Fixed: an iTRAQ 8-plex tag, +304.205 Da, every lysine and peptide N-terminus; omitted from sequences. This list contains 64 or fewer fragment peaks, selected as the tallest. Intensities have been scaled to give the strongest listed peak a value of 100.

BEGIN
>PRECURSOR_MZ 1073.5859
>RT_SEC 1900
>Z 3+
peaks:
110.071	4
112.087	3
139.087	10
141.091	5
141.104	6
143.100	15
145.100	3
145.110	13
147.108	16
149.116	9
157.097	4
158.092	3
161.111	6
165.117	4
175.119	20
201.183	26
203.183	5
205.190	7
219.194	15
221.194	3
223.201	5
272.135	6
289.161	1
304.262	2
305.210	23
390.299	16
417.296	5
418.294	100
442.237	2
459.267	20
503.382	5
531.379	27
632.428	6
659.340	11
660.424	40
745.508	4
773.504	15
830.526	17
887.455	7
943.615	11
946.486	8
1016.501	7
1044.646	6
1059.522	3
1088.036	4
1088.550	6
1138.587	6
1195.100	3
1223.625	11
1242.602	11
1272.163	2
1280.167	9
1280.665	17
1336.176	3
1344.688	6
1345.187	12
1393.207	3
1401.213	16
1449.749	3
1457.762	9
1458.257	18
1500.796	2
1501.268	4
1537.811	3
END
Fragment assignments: 175.12 y1 +R; 289.16 y2 +N; 459.27 y4 +AV; 659.34 y6 +AE; 887.46 y8 +VE; 1016.50 y9 +E; 1242.60 y11 +PE; 946.49 y17^2+; 1059.52 y19^2+ +PE; 1088.04 y20^2+ +G; 1138.59 y21^2+ +T; 1195.10 y22^2+ +I; 1223.63 y23^2+ +G; 1280.17 y24^2+ +L; 1344.69 y25^2+ +E; 1401.21 y26^2+ +L; 418.29 b1 +I; 531.38 b2 +L; 660.42 b3 +E; 773.50 b4 +L; 830.53 b5 +G; 943.62 b6 +I; 1044.65 b7 +T; 158.09 y1-NH3; 272.14 y2-NH3; 442.24 y4-NH3; 1336.18 y25-NH3^2+; 1272.16 b21-NH3^2+; 390.30 a1; 503.38 a2; 632.43 a3; 745.51 a4; 110.07 immonium H; 112.09 immonium R-NH3; 305.21 intact tag; 1280.67 y24^2+ isotope; 1345.19 y25^2+ isotope
Potential peptides:
* ILELGITGPEGHVLSRPEEVEAEAVNR	99%
Mods: only the fixed ones | Molecular formula: C133[13C]7H232N39[15N]O46 | Theoretical neutral mass: 3217.7250 Da | Intensity explained: 69% | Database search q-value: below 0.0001 | Species: Acanthochromis polyacanthus | Residues the ladder does not order: P9-E10, G11-R16, P17-E18, V20-E21, A22-E23, A24-V25

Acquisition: Organism of origin: Acanthochromis polyacanthus. Proteolysis: trypsin. Source instrument: Q Exactive HF.